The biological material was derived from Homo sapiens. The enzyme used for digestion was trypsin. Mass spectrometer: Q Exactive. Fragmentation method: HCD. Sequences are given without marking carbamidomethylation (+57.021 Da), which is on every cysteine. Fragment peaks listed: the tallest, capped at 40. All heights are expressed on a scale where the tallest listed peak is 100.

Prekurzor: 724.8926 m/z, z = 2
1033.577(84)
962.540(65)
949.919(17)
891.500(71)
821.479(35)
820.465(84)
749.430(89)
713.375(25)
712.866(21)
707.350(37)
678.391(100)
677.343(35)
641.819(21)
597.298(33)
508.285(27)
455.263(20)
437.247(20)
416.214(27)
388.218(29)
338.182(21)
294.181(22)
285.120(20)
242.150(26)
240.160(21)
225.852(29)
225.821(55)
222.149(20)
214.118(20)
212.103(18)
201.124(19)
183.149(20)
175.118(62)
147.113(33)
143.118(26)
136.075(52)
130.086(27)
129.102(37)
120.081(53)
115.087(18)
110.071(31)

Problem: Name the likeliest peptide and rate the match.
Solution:
  TGSGIAAAAAGLAVYR (99%)

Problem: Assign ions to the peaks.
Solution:
- 136.08: Imm-Y
- 175.12: y1
- 214.12: int AAA
- 242.15: int GIA
- 285.12: b4-H2O
- 338.18: y2
- 388.22: a5
- 416.21: b5
- 437.25: y3
- 508.29: y4
- 678.39: y6
- 749.43: y7
- 820.47: y8
- 891.50: y9
- 962.54: y10
- 1033.58: y11

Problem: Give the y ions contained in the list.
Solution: y1, y2, y3, y4, y6, y7, y8, y9, y10 and y11.

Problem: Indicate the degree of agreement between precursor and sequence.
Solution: Expected m/z 724.8964; deviation -5.3 ppm.

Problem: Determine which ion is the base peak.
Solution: What appears at m/z 678.391 is y6, namely the last 6 residues (GLAVYR), charge 1+.